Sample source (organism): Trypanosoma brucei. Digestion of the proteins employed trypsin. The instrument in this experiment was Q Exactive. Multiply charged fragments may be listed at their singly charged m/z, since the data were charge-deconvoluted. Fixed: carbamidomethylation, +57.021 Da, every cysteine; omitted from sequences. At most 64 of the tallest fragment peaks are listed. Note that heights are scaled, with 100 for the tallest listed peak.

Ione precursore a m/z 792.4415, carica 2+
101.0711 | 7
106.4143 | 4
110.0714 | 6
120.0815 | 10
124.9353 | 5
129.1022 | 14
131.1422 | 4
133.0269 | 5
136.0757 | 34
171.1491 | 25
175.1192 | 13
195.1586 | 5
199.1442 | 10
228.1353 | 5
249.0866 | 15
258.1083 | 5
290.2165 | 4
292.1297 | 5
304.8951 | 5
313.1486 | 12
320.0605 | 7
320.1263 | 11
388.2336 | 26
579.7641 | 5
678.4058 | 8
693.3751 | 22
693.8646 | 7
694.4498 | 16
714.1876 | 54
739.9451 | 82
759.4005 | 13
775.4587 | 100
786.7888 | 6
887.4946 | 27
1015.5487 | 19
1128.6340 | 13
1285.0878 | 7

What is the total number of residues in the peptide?
13 residues long.

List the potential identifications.
VVEQLQKDEVQLR
Probability correct: 0.99

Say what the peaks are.
887.4946 [y7], 171.1491 [a2], 693.3751 [y11^2+], 1015.5487 [y8], 175.1192 [y1], 759.4005 [y6], 1128.6340 [y9], 199.1442 [b2], 101.0711 [imm. Q]

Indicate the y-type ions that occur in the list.
y1, y6, y7, y8, y9 and y11.